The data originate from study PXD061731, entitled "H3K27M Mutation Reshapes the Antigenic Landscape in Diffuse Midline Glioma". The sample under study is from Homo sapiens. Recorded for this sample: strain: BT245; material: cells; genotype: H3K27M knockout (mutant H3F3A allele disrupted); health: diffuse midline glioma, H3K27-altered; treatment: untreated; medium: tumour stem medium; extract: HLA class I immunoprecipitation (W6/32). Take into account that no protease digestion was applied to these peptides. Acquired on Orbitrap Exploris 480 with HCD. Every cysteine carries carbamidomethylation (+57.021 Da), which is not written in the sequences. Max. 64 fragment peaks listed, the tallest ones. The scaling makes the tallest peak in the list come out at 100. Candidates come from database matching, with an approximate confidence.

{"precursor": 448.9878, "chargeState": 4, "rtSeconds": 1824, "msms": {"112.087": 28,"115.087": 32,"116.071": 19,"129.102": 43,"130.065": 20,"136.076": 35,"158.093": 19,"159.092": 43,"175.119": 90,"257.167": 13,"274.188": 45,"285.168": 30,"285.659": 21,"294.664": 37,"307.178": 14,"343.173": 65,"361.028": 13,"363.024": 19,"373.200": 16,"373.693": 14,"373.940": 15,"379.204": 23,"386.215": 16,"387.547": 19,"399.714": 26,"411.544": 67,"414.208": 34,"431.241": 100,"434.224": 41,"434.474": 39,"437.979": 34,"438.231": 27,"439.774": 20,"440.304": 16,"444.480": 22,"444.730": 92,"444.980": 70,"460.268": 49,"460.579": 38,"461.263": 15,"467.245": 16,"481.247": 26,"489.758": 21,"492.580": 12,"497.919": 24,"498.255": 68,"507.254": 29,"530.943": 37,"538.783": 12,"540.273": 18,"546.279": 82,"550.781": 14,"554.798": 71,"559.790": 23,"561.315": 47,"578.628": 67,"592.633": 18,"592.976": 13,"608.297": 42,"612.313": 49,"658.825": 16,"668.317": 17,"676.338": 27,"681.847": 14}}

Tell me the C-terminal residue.
The residue is arginine (R).

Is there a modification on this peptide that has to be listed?
The answer is no.

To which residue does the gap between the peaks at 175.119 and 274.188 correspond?
The observed gap, 99.069, agrees with the residue mass of valine (V), 99.068.

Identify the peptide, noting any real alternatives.
RGAERDLYRDTWVR
Chance of being right: 0.99

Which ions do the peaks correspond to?
immonium R-NH3 112.09, immonium Y 136.08, y1-NH3 158.09, immonium W 159.09, y1 175.12, y2 274.19, b3 285.17, b5++ 285.66, b6++ 343.17, b9+++ 373.20, a4 386.22, b7++ 399.71, b10+++ 411.54, b4 414.21, prec-H2O++++ 444.48, prec-NH3++++ 444.73, prec-NH3++++ isotope 444.98, y3 460.27, y10+++ 460.58, b8++ 481.25, y7++ 498.26, b12+++ 507.25, b13+++ 540.27, y13+++ 546.28, b9-NH3++ 550.78, y8++ 554.80, y4 561.32, b10-NH3++ 608.30, y9++ 612.31, b11-NH3++ 658.83, b6-NH3 668.32, y5 676.34, y10-NH3++ 681.85

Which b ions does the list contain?
b3, b4, b5, b6, b7, b8, b9, b10, b12 and b13.